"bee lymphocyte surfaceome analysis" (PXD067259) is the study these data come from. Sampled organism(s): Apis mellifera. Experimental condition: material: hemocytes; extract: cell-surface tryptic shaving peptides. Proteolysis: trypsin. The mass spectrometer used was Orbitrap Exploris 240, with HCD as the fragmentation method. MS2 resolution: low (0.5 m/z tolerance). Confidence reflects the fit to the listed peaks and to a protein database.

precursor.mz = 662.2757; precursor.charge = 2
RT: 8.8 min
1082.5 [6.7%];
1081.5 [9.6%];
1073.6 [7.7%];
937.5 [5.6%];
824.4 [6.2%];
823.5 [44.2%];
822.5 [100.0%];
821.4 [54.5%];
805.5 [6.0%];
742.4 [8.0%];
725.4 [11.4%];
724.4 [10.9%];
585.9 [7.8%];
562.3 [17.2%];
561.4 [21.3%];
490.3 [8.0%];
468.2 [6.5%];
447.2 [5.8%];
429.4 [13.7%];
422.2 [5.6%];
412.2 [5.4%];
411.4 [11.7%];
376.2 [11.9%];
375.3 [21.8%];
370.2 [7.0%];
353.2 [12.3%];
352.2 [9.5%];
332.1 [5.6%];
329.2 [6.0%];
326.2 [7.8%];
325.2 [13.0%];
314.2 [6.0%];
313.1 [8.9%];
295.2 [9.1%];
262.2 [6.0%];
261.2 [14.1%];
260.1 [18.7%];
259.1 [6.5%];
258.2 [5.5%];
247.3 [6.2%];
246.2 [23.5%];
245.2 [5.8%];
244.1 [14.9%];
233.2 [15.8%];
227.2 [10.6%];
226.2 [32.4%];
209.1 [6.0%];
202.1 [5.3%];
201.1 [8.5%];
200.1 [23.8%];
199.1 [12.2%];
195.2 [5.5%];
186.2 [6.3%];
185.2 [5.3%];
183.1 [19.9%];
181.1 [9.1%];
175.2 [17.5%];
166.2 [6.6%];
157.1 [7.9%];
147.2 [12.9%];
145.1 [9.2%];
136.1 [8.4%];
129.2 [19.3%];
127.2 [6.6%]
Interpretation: ENSGDPYADEAR
Probability correct: 99%
Modifications: none
Elemental formula: C53H78N16O24
Matched intensity: 29%
Cleavages seen: 8 of 11
Source protein: Staphylococcal nuclease domain-containing protein 1 (LOC552259, A0A7M7R8D2)
Position in protein: 226-237
Order not fixed by the main ion series: E1-N2, S3-D5
Ions assigned:
1082.5 [6.7%] (unassigned);
1081.5 [9.6%] (unassigned);
1073.6 [7.7%] (unassigned);
937.5 [5.6%] (unassigned);
824.4 [6.2%] (unassigned);
823.5 [44.2%] (unassigned);
822.5 [100.0%] (unassigned);
821.4 [54.5%] (y7);
805.5 [6.0%] (unassigned);
742.4 [8.0%] (unassigned);
725.4 [11.4%] (unassigned);
724.4 [10.9%] (y6);
585.9 [7.8%] (unassigned);
562.3 [17.2%] (unassigned);
561.4 [21.3%] (y5);
490.3 [8.0%] (y4);
468.2 [6.5%] (unassigned);
447.2 [5.8%] (unassigned);
429.4 [13.7%] (unassigned);
422.2 [5.6%] (unassigned);
412.2 [5.4%] (unassigned);
411.4 [11.7%] (y7++);
376.2 [11.9%] (unassigned);
375.3 [21.8%] (y3);
370.2 [7.0%] (b4-H2O);
353.2 [12.3%] (unassigned);
352.2 [9.5%] (unassigned);
332.1 [5.6%] (unassigned);
329.2 [6.0%] (unassigned);
326.2 [7.8%] (unassigned);
325.2 [13.0%] (unassigned);
314.2 [6.0%] (unassigned);
313.1 [8.9%] (b3-H2O);
295.2 [9.1%] (unassigned);
262.2 [6.0%] (unassigned);
261.2 [14.1%] (unassigned);
260.1 [18.7%] (unassigned);
259.1 [6.5%] (unassigned);
258.2 [5.5%] (unassigned);
247.3 [6.2%] (unassigned);
246.2 [23.5%] (y2);
245.2 [5.8%] (unassigned);
244.1 [14.9%] (b2);
233.2 [15.8%] (unassigned);
227.2 [10.6%] (unassigned);
226.2 [32.4%] (b2-H2O);
209.1 [6.0%] (unassigned);
202.1 [5.3%] (unassigned);
201.1 [8.5%] (unassigned);
200.1 [23.8%] (unassigned);
199.1 [12.2%] (unassigned);
195.2 [5.5%] (unassigned);
186.2 [6.3%] (unassigned);
185.2 [5.3%] (unassigned);
183.1 [19.9%] (unassigned);
181.1 [9.1%] (unassigned);
175.2 [17.5%] (y1);
166.2 [6.6%] (unassigned);
157.1 [7.9%] (y1-H2O);
147.2 [12.9%] (unassigned);
145.1 [9.2%] (unassigned);
136.1 [8.4%] (imm. Y);
129.2 [19.3%] (unassigned);
127.2 [6.6%] (unassigned)